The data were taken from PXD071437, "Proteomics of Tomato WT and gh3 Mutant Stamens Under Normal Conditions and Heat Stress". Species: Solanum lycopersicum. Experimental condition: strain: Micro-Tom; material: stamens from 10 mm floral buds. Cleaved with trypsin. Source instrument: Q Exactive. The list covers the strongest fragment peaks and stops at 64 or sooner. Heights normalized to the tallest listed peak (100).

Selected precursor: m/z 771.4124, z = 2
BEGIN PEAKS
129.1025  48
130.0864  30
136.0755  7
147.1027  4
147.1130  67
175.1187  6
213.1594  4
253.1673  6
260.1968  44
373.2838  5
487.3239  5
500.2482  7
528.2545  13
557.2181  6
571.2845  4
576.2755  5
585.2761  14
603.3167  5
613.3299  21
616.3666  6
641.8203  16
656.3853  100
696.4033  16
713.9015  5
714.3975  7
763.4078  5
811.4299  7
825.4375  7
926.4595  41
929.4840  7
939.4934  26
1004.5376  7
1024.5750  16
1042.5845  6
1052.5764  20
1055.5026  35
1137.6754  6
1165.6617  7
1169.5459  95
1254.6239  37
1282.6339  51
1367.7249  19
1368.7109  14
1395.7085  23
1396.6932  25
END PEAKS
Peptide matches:
1) DDLRLPTDENLLK [0.99]
Modifications: none
Calculated monoisotopic mass: 1540.8097 Da
Backbone bonds with an ion: 10 of 12
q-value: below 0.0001
Protein: Eukaryotic translation initiation factor 5A-2 (Q9AXQ5)
Location: 113-125
Organism: Solanum lycopersicum
Observed mass: 1540.810 Da
Ion assignments: 147.1130 y1, 260.1968 y2, 373.2838 y3, 487.3239 y4, 616.3666 y5, 929.4840 y8, 1042.5845 y9, 656.3853 y11++, 713.9015 y12++, 500.2482 b4, 613.3299 b5, 811.4299 b7, 926.4595 b8, 1055.5026 b9, 528.2545 b9++, 1169.5459 b10, 585.2761 b10++, 1282.6339 b11, 641.8203 b11++, 1395.7085 b12, 129.1025 y1-H2O, 130.0864 y1-NH3, 1024.5750 y9-H2O, 576.2755 b10-H2O++, 1367.7249 a12, 557.2181 int(PTDEN), 714.3975 y12++ isotope